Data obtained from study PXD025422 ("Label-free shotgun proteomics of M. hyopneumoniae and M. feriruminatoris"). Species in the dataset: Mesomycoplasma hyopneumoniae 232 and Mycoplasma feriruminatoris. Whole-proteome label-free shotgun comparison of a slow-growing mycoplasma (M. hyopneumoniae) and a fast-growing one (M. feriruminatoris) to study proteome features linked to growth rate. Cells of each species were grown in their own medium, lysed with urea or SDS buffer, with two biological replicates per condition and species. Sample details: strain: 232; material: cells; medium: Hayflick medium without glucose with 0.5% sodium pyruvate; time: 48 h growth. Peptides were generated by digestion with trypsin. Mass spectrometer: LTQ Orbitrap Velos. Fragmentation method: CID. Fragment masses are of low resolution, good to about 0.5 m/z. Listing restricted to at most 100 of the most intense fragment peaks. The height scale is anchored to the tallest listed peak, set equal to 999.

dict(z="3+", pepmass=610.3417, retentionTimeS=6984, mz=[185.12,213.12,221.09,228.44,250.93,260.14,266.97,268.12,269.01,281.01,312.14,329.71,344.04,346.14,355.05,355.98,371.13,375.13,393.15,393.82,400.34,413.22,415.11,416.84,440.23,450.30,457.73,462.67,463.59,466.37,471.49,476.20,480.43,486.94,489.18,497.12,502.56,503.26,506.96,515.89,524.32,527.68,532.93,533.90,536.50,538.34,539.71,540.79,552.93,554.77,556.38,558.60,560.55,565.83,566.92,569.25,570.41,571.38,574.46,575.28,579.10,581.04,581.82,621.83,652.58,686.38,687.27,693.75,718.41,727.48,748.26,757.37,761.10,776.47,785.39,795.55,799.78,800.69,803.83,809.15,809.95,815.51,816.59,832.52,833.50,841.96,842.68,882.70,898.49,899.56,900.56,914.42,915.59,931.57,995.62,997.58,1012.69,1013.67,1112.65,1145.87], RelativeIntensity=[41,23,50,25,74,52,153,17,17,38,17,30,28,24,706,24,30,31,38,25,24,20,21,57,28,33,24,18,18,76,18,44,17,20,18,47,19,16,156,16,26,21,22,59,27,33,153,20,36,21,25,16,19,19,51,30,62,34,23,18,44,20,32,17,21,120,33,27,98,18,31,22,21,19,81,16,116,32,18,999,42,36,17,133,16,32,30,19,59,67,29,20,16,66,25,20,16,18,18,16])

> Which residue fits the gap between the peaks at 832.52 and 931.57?
The match is valine (V): gap 99.05, residue mass 99.07.

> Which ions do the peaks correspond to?
809.15 is y14^2+, 506.96 is y9-H2O^2+, 832.52 is y7, 799.78 is y14-H2O^2+ or b7, 718.41 is y6, 785.39 is b14^2+, 466.37 is y8^2+, 931.57 is y8, 898.49 is b8, 260.14 is y2, 476.20 is y4, 375.13 is y3, 524.32 is b5, 213.12 is b2, 997.58 is b9, 833.50 is y7 isotope

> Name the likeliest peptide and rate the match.
1. LVPVDQFVVNLETDLK (0.99)

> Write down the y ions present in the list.
y2, y3, y4, y6, y7, y8 and y14.